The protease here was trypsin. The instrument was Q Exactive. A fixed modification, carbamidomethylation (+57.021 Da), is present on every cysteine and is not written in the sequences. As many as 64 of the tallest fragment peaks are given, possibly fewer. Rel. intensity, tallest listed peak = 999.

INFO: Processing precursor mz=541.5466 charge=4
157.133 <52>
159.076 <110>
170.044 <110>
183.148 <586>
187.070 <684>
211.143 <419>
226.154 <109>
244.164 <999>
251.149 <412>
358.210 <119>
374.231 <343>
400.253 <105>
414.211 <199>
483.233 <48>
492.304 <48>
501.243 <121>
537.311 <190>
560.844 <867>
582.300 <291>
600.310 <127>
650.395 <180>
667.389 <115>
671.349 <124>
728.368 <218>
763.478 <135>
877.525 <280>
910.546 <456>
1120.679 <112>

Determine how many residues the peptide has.
Peptide length = 20 residues.

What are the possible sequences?
LHYSVAGEGEPLFLLHGVPK
Assignment confidence: 99%
Alternatives: none in contention

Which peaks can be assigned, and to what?
159.076: int. GE-CO; 183.148: int. PL-CO; 187.070: int. GE; 211.143: int. PL; 226.154: y2-H2O; 244.164: y2; 251.149: b2; 358.210: int. PLF; 374.231: y10^3; 400.253: y4; 414.211: b3; 483.233: b4-H2O; 501.243: b4; 537.311: y5; 560.844: y10^2; 582.300: b5-H2O; 600.310: b5; 650.395: y6; 671.349: b6; 728.368: b7; 763.478: y7; 910.546: y8; 1120.679: y10

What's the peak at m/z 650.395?
For m/z 650.395, the assignment is y6: the last 6 residues (LHGVPK), charge 1+.